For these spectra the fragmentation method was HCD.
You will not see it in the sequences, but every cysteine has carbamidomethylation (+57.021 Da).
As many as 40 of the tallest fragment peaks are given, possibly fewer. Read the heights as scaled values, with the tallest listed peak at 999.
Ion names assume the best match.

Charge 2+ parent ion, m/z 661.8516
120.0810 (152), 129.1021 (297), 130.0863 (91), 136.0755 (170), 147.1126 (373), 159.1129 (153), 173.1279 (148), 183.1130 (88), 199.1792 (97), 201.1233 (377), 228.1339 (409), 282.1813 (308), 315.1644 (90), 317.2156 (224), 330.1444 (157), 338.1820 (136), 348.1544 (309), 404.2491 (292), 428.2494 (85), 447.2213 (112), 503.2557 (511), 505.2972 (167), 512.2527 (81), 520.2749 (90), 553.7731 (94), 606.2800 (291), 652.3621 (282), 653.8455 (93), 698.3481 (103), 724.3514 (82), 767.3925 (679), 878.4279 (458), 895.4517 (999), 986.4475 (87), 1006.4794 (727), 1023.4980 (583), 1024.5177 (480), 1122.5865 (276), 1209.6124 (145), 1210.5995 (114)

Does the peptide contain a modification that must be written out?
No.

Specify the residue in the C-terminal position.
Lysine (K)

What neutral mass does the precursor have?
1321.689 Da, the result of (m/z minus 1.00728) times 2.

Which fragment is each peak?
imm F (120.0810); y1-H2O (129.1021); y1-NH3 (130.0863); y1 (147.1126); a2 (173.1279); b2-H2O (183.1130); b2 (201.1233); int. VQ (228.1339); b3-H2O (282.1813); int. SVQ (315.1644); y3 (317.2156); y4 (404.2491); b4 (428.2494); y9-H2O++ (503.2557); y5 (505.2972); y9++ (512.2527); y6 (652.3621); y7 (767.3925); y8-NH3 (878.4279); y8 (895.4517); b9 (1006.4794); y9 (1023.4980); y10 (1122.5865); y11 (1209.6124)

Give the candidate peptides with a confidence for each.
LSVQQDFTSGLK
Certainty: 0.99
Other candidates: n/a

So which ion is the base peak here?
At m/z 895.4517: y8, corresponding to the last 8 residues (QDFTSGLK), charge 1+.

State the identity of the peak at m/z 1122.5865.
m/z 1122.5865 is labelled y10, which refers to the last 10 residues (VQQDFTSGLK), charge 1+.

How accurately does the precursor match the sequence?
Calculation gives m/z 661.8512, hence an error of +0.7 ppm.